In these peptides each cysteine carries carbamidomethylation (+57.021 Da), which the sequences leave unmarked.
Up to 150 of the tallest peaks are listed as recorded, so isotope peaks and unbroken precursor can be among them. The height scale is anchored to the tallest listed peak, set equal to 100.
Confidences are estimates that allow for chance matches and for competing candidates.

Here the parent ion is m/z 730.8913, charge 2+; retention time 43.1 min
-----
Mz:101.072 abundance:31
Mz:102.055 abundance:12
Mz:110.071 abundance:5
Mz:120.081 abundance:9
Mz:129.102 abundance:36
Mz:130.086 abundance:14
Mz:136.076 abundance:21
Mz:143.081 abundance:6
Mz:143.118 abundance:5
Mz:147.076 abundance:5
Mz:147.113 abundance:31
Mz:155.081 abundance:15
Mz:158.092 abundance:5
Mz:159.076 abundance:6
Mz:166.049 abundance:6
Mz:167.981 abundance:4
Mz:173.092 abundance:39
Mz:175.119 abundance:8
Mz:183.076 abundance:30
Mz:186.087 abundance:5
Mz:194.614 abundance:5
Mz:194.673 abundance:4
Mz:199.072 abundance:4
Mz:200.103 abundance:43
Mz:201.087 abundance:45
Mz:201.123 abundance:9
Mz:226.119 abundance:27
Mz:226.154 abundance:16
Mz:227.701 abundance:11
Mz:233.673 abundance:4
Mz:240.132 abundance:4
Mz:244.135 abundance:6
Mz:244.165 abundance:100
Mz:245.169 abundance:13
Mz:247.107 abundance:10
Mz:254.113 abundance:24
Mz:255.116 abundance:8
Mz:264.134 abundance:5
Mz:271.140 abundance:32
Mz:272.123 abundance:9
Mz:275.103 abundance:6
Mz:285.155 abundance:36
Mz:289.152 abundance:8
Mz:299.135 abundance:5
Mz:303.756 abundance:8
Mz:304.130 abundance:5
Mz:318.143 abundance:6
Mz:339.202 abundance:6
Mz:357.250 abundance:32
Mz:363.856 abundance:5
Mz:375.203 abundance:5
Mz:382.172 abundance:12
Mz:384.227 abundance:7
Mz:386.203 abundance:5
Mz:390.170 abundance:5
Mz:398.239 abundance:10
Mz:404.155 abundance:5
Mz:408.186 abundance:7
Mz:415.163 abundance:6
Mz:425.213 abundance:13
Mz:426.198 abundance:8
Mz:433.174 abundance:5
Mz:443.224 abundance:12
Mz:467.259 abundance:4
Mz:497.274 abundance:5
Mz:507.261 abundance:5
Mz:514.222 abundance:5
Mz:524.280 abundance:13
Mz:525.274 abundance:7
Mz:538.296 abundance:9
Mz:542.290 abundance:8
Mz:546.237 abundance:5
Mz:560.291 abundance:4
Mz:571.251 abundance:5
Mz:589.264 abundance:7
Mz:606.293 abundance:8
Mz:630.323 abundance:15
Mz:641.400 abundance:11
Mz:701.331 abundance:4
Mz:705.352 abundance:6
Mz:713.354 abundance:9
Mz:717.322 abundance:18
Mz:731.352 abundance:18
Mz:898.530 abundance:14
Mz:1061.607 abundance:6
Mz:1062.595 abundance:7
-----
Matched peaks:
147.11,y1
244.17,y2
357.25,y3
641.40,y6
898.53,y9
1061.61,y10
201.09,b2
272.12,b3
129.10,y1-H2O
130.09,y1-NH3
226.15,y2-H2O
183.08,b2-H2O
254.11,b3-H2O
382.17,b4-H2O
102.06,a1
173.09,a2
271.14,internal AAQ
285.16,internal VNA
384.23,internal VNAV
386.20,internal TVNA
398.24,internal NAVL
101.07,immonium Q
136.08,immonium Y
245.17,y2 isotope
255.12,b3-H2O isotope
Shortlist:
1) EAAQYGTVNAVLPK (99%)
Mods: none
Formula: C65H105N17O21
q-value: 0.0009
Protein: Phosphoserine aminotransferase (Psat, Q9VAN0)
Order not fixed by the main ion series: E1-A2, G6-V8, N9-V11

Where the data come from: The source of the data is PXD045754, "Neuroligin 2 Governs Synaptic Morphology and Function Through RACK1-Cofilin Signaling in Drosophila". The analysed material came from Drosophila melanogaster. The study asks how Drosophila Neuroligin 2 (DNlg2) controls F-actin assembly at the neuromuscular junction. Mass spectrometry was used to find DNlg2-interacting proteins. One experiment used GFP-Trap pull-down of EGFP-tagged DNlg2 against a GFP-only control. The other used GST pull-downs of the extracellular and intracellular DNlg2 fragments incubated with adult fly head lysate. Experimental condition: extract: affinity pull-down. The protease here was trypsin. How were the spectra acquired? On Q Exactive, using HCD.